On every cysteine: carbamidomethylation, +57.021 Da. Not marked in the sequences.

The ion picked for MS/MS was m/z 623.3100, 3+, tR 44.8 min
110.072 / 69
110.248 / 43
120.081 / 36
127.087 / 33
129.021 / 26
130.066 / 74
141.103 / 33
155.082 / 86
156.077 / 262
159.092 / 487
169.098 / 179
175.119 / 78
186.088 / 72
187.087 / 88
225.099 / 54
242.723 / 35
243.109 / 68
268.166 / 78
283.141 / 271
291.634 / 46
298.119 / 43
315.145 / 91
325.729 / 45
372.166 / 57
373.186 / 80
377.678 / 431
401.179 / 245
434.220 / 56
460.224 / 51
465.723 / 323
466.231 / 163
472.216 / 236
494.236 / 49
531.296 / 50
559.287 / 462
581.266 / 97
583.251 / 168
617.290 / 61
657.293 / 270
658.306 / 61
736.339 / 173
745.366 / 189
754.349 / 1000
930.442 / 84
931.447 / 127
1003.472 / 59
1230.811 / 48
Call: PAVSGFWQGALPGQAGTSH (99%)
Modifications: none; Formula: C84H122N24O25; Monoisotopic mass: 1866.9013 Da; Source protein: Transcriptional enhancer factor TEF-3 (TEAD4, Q15561); Species: Homo sapiens; Observed mass: 1866.908 Da
Assigned peaks:
110.072 / 69 immonium H
110.248 / 43 ?
120.081 / 36 immonium F
127.087 / 33 int(PG-CO)
129.021 / 26 ?
130.066 / 74 ?
141.103 / 33 a2
155.082 / 86 int(PG)
156.077 / 262 y1
159.092 / 487 immonium W
169.098 / 179 b2
175.119 / 78 ?
186.088 / 72 int(QG)
187.087 / 88 ?
225.099 / 54 y2-H2O
242.723 / 35 ?
243.109 / 68 y2
268.166 / 78 b3
283.141 / 271 int(PGQ)
291.634 / 46 y6-H2O 2+
298.119 / 43 ?
315.145 / 91 int(WQ)
325.729 / 45 ?
372.166 / 57 int(WQG)
373.186 / 80 ?
377.678 / 431 y8 2+
401.179 / 245 y4
434.220 / 56 y9 2+
460.224 / 51 ?
465.723 / 323 ?
466.231 / 163 ?
472.216 / 236 y5
494.236 / 49 ?
531.296 / 50 a6
559.287 / 462 b6
581.266 / 97 ?
583.251 / 168 y6-NH3
617.290 / 61 ?
657.293 / 270 y7
658.306 / 61 ?
736.339 / 173 y8-H2O
745.366 / 189 b7
754.349 / 1000 y8
930.442 / 84 b9
931.447 / 127 ?
1003.472 / 59 ?
1230.811 / 48 ?

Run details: The sample under study is from Homo sapiens. Fragmentation by HCD.